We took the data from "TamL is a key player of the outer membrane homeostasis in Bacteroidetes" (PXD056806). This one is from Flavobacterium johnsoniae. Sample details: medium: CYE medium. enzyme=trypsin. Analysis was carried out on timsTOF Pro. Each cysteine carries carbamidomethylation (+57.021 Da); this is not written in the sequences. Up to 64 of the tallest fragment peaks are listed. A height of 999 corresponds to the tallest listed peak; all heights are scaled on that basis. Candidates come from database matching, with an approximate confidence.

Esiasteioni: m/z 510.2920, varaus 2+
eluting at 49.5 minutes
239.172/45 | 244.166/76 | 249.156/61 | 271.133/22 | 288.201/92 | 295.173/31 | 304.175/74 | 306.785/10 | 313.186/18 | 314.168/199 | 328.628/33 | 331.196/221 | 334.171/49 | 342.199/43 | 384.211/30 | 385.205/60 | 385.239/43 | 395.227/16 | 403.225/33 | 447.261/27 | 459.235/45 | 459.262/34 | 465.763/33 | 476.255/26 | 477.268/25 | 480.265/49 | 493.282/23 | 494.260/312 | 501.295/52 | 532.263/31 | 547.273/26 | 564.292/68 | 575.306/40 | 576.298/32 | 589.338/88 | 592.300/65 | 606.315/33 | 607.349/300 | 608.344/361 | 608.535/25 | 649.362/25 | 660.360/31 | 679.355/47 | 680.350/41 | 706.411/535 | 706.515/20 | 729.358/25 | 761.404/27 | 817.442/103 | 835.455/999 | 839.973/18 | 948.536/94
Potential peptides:
  ALEVLYSPK [almost certain]
Modified residues: none
Calculated monoisotopic mass: 1018.5699 Da
Share of listed intensity explained: 66%
Bond coverage: 7 of 8
Order taken from the database: P8-K9
Fragment annotation: 244.166 (y2); 295.173 (y5-H2O++); 304.175 (y5++); 313.186 (y3-H2O); 314.168 (b3); 331.196 (y3); 342.199 (int. LEV); 395.227 (b4-H2O); 465.763 (y8-H2O++); 476.255 (y4-H2O); 494.260 (y4); 589.338 (y5-H2O); 607.349 (y5); 706.411 (y6); 817.442 (y7-H2O); 835.455 (y7); 948.536 (y8)